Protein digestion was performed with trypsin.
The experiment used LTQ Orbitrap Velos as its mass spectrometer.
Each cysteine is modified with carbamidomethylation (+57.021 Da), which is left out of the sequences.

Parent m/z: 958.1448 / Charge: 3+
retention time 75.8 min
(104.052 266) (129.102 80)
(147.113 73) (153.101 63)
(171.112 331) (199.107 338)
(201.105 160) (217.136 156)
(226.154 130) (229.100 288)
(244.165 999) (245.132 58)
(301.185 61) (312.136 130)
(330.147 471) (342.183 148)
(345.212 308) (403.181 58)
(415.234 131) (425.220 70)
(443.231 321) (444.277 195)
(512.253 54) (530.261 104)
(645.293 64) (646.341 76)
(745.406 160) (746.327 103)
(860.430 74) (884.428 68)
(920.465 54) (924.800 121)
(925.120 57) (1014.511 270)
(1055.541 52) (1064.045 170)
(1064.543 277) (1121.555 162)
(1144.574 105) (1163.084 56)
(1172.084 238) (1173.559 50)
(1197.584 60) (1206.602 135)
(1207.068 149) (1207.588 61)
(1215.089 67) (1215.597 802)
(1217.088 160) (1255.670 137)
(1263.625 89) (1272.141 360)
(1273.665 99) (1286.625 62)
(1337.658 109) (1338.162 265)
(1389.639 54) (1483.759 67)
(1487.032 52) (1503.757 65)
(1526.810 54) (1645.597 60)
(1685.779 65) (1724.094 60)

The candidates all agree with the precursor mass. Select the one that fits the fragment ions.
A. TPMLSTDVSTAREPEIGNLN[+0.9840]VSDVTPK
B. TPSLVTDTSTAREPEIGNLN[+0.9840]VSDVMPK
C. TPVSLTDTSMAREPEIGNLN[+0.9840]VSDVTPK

Option: A; peptide: TPMLSTDVSTAREPEIGNLN[+0.9840]VSDVTPK. Totals of matched b and y ions: 21 for A, 4 for B and 13 for C.

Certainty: fairly high, 95%
Explained peaks:
244.165: y2
1215.597: y23²⁺
330.147: b3
1272.141: y24²⁺
199.107: b2
171.112: a2
443.231: b4
345.212: y3
229.100: internal PM
1064.543: y20²⁺ M+1
1014.511: y19²⁺
104.052: immonium M
1338.162: y25²⁺ M+1
1172.084: y22²⁺
444.277: y4
1064.045: y20²⁺
1121.555: y21²⁺
745.406: y7
201.105: internal PM-CO
217.136: internal ML-CO
342.183: internal PML
1206.602: y23-H2O²⁺
415.234: a4
226.154: y2-H2O
312.136: b3-H2O
1337.658: y25²⁺
1144.574: y11
530.261: b5
1263.625: y24-NH3²⁺
129.102: y1-H2O
646.341: y6
860.430: y8
147.113: y1
425.220: b4-H2O
884.428: b17-H2O²⁺
1483.759: y14
645.293: internal PMLSTD
245.132: internal ML
403.181: internal STDV
1163.084: y22-H2O²⁺
512.253: b5-H2O
920.465: y17²⁺
1055.541: y20-NH3²⁺